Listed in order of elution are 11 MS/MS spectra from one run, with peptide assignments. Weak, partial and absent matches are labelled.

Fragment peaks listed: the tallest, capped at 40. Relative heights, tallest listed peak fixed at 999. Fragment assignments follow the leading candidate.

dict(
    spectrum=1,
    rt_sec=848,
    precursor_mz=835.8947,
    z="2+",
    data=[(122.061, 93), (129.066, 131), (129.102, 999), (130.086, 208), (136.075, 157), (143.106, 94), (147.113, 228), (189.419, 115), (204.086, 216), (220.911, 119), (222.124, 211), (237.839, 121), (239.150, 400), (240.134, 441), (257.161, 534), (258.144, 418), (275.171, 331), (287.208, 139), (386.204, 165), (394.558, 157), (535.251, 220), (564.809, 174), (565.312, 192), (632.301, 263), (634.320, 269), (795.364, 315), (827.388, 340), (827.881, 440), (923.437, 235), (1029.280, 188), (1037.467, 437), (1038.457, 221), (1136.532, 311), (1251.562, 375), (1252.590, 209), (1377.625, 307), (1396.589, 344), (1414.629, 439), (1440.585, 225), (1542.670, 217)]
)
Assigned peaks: 129.102 (y1-H2O), 257.161 (b2), 240.134 (b2-NH3), 1414.629 (y11), 1037.467 (y8), 258.144 (y2-NH3), 239.150 (b2-H2O), 1251.562 (y10), 827.388 (precursor-NH3^2), 275.171 (y2), 795.364 (y6), 1136.532 (y9), 634.320 (b5), 632.301 (y5), 147.113 (y1), 535.251 (b4), 1542.670 (y12), 130.086 (y1-NH3), 386.204 (y3-H2O), 136.075 (imm Y)
Leading candidate: KQYDVNQYNNEQK
Match confidence: high, 99%
Runners-up: n/a
Bond coverage: 9 of 12; Species: Diaphorina citri

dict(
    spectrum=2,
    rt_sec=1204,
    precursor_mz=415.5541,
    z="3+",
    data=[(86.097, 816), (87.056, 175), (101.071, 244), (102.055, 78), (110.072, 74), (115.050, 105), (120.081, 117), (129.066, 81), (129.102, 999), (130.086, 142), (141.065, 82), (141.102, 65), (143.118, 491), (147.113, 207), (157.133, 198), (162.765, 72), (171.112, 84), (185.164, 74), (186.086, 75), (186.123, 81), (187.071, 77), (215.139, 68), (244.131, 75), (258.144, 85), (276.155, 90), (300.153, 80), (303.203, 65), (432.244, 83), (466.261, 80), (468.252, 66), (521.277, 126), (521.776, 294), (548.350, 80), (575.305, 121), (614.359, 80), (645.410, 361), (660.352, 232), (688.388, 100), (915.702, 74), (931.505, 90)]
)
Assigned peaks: 129.102 (y1-H2O), 86.097 (imm L/I), 521.776 (y9-NH3^2), 101.071 (imm Q), 147.113 (y1), 87.056 (a2), 130.086 (y1-NH3), 521.277 (y9-H2O^2), 575.305 (y5), 115.050 (b2), 688.388 (y6), 931.505 (y8), 276.155 (y2), 258.144 (y2-H2O), 300.153 (int. IDA), 466.261 (y8^2), 102.055 (imm E), 186.086 (b3)
Leading candidate: GGAQDKIDALEK
Match confidence: high, 99%
Runners-up: n/a
Bond coverage: 7 of 11; Species: Diaphorina citri

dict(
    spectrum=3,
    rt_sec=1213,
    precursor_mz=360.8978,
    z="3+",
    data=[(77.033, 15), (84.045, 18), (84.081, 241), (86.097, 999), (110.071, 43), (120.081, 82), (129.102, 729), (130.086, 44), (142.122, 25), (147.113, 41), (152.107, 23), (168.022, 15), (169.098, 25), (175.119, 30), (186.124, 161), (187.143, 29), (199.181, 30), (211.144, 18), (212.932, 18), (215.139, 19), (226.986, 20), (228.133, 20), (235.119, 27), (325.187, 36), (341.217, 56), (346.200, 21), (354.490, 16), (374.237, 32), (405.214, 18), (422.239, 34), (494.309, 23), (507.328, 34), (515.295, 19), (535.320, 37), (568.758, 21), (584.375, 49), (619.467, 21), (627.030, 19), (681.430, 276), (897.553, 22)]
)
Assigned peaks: 86.097 (imm L/I), 129.102 (y1-H2O), 84.081 (imm K-NH3), 130.086 (y1-NH3), 110.071 (imm H), 147.113 (y1), 187.143 (y3^2), 84.045 (imm E-H2O)
Leading candidate: KSLEIHLLK
Match confidence: medium, 80%
Runners-up: something else, very low, 20%

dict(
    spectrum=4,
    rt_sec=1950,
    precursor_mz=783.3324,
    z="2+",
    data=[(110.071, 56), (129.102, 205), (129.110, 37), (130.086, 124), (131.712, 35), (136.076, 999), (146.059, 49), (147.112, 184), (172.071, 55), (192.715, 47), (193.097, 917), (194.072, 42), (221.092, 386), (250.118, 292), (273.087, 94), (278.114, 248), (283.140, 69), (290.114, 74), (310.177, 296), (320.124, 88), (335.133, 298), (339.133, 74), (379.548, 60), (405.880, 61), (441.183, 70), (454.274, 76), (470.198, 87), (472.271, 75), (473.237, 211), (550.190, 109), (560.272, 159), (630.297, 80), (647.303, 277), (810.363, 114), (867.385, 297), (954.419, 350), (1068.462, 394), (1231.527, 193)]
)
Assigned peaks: 136.076 (imm Y), 193.097 (a2), 1068.462 (y9), 221.092 (b2), 954.419 (y8), 335.133 (b3), 867.385 (y7), 310.177 (y2), 250.118 (int. YN-CO), 647.303 (y5), 278.114 (int. YN), 473.237 (y3), 129.102 (y1-H2O), 1231.527 (y10), 147.112 (y1), 560.272 (y4), 130.086 (y1-NH3), 810.363 (y6)
Leading candidate: GYNYNSGYSSYYK
Match confidence: high, 99%
Runners-up: n/a
Bond coverage: 11 of 12; Species: Diaphorina citri

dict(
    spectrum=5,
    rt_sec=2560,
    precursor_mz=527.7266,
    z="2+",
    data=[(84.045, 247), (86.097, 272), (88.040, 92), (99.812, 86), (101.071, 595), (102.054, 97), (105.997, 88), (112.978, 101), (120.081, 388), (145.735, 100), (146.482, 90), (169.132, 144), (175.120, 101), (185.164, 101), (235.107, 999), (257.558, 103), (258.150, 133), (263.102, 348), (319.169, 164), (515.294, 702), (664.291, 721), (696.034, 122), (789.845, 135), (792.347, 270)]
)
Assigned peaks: 235.107 (a2), 515.294 (y4), 101.071 (imm Q), 120.081 (imm F), 263.102 (b2), 792.347 (y6), 84.045 (imm Q-NH3), 258.150 (y4^2), 88.040 (imm D)
Leading candidate: FDC[+45.9877]QPDRK
Match confidence: medium, 70%
Runners-up: something else, very low, 30%

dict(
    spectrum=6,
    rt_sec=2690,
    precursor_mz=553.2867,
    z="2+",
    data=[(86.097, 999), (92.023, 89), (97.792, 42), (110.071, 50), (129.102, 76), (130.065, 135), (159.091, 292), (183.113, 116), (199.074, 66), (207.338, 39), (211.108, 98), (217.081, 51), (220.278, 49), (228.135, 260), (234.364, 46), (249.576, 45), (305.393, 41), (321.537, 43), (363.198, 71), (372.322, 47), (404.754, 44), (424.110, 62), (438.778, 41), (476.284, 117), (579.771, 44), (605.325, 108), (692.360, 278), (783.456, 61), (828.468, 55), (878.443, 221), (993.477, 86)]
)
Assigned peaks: 86.097 (imm L/I), 159.091 (imm W), 692.360 (y6), 228.135 (b2), 878.443 (y7), 476.284 (y4), 605.325 (y5), 211.108 (b2-NH3), 363.198 (y3), 199.074 (int. SE-H2O), 217.081 (int. SE)
Leading candidate: INWSELTSR
Match confidence: high, 99%
Runners-up: n/a
Bond coverage: 5 of 8; Species: Diaphorina citri

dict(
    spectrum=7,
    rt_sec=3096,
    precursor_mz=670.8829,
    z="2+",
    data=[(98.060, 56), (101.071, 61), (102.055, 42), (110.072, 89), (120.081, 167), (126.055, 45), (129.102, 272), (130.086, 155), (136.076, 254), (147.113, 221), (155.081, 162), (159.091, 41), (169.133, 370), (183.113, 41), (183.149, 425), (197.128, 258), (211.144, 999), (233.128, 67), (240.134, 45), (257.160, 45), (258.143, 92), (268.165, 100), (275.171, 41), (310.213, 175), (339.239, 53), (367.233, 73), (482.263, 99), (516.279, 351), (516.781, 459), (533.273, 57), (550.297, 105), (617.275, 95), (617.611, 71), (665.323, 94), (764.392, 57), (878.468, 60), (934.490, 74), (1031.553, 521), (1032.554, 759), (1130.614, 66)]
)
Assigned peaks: 211.144 (b2), 1031.553 (y9), 183.149 (a2), 169.133 (int. PV-CO), 516.279 (y9^2), 129.102 (y1-H2O), 197.128 (int. PV), 147.113 (y1), 310.213 (b3), 120.081 (imm F), 155.081 (int. PG), 130.086 (y1-NH3), 550.297 (y4), 268.165 (int. PGL), 482.263 (int. PGLVD), 665.323 (y5), 258.143 (y2-NH3), 934.490 (y8), 367.233 (int. VPGL), 1130.614 (y10), 101.071 (imm Q), 533.273 (y4-NH3), 764.392 (y6), 257.160 (y2-H2O), 275.171 (y2)
Leading candidate: IPVPGLVDQFQK
Match confidence: high, 99%
Runners-up: n/a
Bond coverage: 8 of 11; Species: Diaphorina citri

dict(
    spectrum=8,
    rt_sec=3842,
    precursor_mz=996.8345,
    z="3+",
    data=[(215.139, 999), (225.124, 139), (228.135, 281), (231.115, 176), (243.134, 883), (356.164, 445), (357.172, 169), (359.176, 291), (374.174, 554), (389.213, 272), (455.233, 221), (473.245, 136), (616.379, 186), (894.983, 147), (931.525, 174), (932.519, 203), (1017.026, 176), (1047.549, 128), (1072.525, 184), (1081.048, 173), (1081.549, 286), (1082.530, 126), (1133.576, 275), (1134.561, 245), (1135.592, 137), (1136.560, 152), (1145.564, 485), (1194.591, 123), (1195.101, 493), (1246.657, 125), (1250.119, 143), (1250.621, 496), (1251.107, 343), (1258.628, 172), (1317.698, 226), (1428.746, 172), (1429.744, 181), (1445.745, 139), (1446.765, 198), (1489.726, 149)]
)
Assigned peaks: 215.139 (a2), 243.134 (b2), 374.174 (b3), 356.164 (b3-H2O), 1251.107 (b22^2), 359.176 (int. MVQ), 228.135 (int. VQ), 1133.576 (y10), 389.213 (y3), 1317.698 (y12), 455.233 (b4-H2O), 616.379 (y5), 1429.744 (y13-NH3 M+1), 231.115 (int. MV), 931.525 (y8), 1428.746 (y13-NH3), 1258.628 (y22^2), 1136.560 (y20-NH3^2), 1250.119 (y22-NH3^2), 1445.745 (y13), 225.124 (b2-H2O), 473.245 (b4), 1246.657 (y11), 1194.591 (y21^2)
Leading candidate: EIMVQVEEDQTQIQALSDSLDKVNQK
Match confidence: fairly high, 90%
Runners-up: n/a
Bond coverage: 12 of 25; Species: Diaphorina citri

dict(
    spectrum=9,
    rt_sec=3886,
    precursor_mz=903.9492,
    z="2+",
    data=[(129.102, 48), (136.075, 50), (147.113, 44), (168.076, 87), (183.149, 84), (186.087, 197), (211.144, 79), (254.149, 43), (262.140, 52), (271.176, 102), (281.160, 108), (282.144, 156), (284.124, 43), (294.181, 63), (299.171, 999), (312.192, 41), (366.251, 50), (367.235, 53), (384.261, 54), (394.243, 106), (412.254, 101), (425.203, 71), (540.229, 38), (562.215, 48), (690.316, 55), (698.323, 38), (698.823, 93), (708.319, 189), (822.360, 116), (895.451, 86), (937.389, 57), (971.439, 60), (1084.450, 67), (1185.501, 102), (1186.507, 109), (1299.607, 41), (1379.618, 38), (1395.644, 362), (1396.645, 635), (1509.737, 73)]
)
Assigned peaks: 299.171 (b3), 1395.644 (y12), 186.087 (b2), 708.319 (y6), 282.144 (b3-NH3), 822.360 (y7), 1186.507 (y10 M+1), 281.160 (b3-H2O), 394.243 (b4-H2O), 271.176 (a3), 1185.501 (y10), 412.254 (b4), 168.076 (b2-H2O), 183.149 (int. LP-CO), 211.144 (int. LP), 425.203 (y3), 1084.450 (y9), 294.181 (int. PLT-H2O), 937.389 (y8), 384.261 (a4), 262.140 (y2), 136.075 (imm Y), 562.215 (int. PADYD), 129.102 (y1-H2O), 147.113 (y1), 284.124 (int. PAD), 312.192 (int. PLT), 540.229 (y4), 698.323 (y12^2)
Leading candidate: QGLLPLTFDNPADYDK
Match confidence: high, 99%
Runners-up: n/a
Bond coverage: 12 of 15; Species: Diaphorina citri

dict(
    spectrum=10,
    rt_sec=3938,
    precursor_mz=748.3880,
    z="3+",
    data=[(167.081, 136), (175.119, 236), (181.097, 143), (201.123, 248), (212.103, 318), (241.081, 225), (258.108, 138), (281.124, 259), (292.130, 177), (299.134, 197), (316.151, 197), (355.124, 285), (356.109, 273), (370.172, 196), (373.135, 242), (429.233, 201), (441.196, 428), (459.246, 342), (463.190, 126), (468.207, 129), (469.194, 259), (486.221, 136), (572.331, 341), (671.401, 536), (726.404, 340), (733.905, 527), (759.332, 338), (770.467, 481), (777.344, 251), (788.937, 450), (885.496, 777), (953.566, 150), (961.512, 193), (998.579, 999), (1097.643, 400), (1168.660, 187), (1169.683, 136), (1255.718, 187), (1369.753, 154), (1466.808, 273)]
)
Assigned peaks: 998.579 (y8), 885.496 (y7), 671.401 (y5), 733.905 (y13^2), 770.467 (y6), 788.937 (y14-H2O^2), 1097.643 (y9), 459.246 (y3), 572.331 (y4), 759.332 (b6-H2O), 212.103 (int. PN), 355.124 (b3-H2O), 356.109 (b3-NH3), 1466.808 (y13), 469.194 (b4-NH3), 281.124 (int. PNS-H2O), 777.344 (b6), 373.135 (b3), 175.119 (y1), 241.081 (b2-NH3), 299.134 (int. PNS), 370.172 (int. PNSA), 1255.718 (y11), 292.130 (int. YQ), 1369.753 (y12), 258.108 (b2), 486.221 (b4), 468.207 (b4-H2O)
Leading candidate: QEDIYQPNSAVLDVVIFHR
Match confidence: high, 99%
Runners-up: n/a
Bond coverage: 14 of 18; Species: Diaphorina citri

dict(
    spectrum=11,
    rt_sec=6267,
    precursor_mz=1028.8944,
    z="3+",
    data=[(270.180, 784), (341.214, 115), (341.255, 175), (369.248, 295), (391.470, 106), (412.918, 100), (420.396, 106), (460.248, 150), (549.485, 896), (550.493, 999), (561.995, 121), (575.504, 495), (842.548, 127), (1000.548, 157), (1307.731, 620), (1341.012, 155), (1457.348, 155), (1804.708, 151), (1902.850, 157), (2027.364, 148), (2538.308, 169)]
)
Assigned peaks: 270.180 (b3), 1307.731 (y12), 369.248 (b4), 341.255 (a4), 1000.548 (y9), 460.248 (y4)
Leading candidate: VVAVIGAVVDVQFDHDLPPILNALEVEGR
Match confidence: low, 60%
Runners-up: something else, low, 40%

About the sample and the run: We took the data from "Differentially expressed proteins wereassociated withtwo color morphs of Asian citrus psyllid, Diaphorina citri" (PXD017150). Sample organism: Diaphorina citri. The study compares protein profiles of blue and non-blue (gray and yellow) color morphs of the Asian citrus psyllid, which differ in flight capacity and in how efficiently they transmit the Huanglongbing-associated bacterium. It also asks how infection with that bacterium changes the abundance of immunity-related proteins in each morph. Proteins were digested with trypsin. Acquired on Q Exactive.